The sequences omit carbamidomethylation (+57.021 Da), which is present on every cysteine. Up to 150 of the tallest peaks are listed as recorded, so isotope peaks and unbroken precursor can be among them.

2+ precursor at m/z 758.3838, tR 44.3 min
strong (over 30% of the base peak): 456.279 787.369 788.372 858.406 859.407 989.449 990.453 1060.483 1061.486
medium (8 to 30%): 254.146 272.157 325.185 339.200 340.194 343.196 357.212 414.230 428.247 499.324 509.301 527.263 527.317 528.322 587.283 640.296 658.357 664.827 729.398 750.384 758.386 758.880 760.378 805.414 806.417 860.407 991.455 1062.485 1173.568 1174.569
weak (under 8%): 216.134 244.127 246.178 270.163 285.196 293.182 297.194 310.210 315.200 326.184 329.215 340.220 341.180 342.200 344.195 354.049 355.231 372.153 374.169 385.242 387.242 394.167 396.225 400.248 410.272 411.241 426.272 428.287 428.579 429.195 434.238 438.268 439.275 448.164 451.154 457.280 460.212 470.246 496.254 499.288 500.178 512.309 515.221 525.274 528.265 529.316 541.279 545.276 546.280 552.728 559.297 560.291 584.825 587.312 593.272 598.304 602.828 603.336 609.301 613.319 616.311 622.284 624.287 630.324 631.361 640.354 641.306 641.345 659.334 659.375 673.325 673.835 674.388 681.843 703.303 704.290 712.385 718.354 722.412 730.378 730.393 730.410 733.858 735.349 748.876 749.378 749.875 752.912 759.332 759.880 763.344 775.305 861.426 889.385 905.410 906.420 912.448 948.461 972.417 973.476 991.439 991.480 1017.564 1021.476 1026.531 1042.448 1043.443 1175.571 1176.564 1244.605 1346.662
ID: VATAIAMAFDNAALH (confidence 99%)
Modified residues: none
Precursor mass error: -1.4 ppm
Explained intensity: 61%
Bond coverage: 11 of 14
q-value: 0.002
Protein: Major capsid protein (14, Q9B0A7)
Termini: one end was not made by the enzyme
Fragment matches:
mz,ion
244.127,int(ATA)
254.146,b3-H2O
272.157,b3
315.200,a4
325.185,b4-H2O
340.194,y3
343.196,b4
357.212,int(ATAI)
411.241,y4
428.287,a5
438.268,b5-H2O
439.275,b5-H2O isotope
456.279,b5
457.280,b5 isotope
499.324,a6
509.301,b6-H2O
525.274,y5
527.317,b6
528.322,b6 isotope
587.283,y11++
622.284,y6-H2O
640.296,y6
640.354,b7-H2O
641.306,y6 isotope
658.357,b7
664.827,y13-NH3++
673.325,y13++
729.398,b8
749.875,p-NH3++
787.369,y7
788.372,y7 isotope
858.406,y8
859.407,y8 isotope
860.407,y8 2nd isotope
972.417,y9-NH3
973.476,b10-H2O
989.449,y9
991.480,b10
1060.483,y10
1061.486,y10 isotope
1062.485,y10 2nd isotope
1173.568,y11
1174.569,y11 isotope
1175.571,y11 2nd isotope
1176.564,b12
1244.605,y12

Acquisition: This one is from Mycobacterium phage Bxb1. Pelleted phage particles lysed in 5% SDS/TEAB, S-trap trypsin digestion, desalting; nanoElute 2 with Aurora C18 column, 60 min gradient, timsTOF Pro 2 DDA-PASEF. Sample conditions: material: purified phage particles; extract: SDS lysate, S-trap tryptic digest. Protease: trypsin. The instrument in this experiment was timsTOF Pro 2.